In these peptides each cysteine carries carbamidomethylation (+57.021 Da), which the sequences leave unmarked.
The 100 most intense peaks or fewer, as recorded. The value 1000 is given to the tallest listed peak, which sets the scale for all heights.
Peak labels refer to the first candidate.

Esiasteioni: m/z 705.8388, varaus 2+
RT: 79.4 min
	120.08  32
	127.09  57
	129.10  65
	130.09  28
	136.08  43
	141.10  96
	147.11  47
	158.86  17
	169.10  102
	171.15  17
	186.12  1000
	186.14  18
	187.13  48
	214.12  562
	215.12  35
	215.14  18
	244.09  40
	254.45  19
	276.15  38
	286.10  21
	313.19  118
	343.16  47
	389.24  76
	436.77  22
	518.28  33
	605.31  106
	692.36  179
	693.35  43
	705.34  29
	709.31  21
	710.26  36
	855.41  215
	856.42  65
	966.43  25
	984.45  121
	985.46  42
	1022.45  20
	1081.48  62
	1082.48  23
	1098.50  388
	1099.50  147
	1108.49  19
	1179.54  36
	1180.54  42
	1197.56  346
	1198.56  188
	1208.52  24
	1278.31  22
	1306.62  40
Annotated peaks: 147.11 y1 +K, 276.15 y2 +E, 389.24 y3 +L, 518.28 y4 +E, 605.31 y5 +S, 692.36 y6 +S, 855.41 y7 +Y, 984.45 y8 +E, 1098.50 y9 +N, 1197.56 y10 +V, 214.12 b2 +NV, 313.19 b3 +V, 1022.45 b9, 129.10 y1-H2O, 130.09 y1-NH3, 966.43 y8-H2O, 1081.48 y9-NH3, 1179.54 y10-H2O, 1180.54 y10-NH3, 186.12 a2, 244.09 int NE, 343.16 int VNE, 136.08 Imm-Y, 187.13 a2 iso1, 215.12 b2 iso1, 856.42 y7 iso1, 985.46 y8 iso1, 1082.48 y9-NH3 iso1, 1099.50 y9 iso1, 1198.56 y10 iso1
Possible identities:
1. NVVNEYSSELEK | high, 99%
Molecular formula: C60H95N15O24
Theoretical neutral mass: 1409.6674 Da
Bond coverage: 10 of 11
From protein: Fibrinogen beta chain (FGB, P02675)
Protein positions: 167-178
Protein's organism: Homo sapiens
Precursor neutral mass: 1409.663 Da

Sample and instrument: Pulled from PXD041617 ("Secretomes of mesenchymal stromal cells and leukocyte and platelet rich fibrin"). Derived from Homo sapiens. The sample: material: L-PRF conditioned medium; extract: conditioned medium, 3 kDa ultrafiltration. The digesting enzyme was trypsin. Recorded with HCD fragmentation (instrument: LTQ Orbitrap Elite).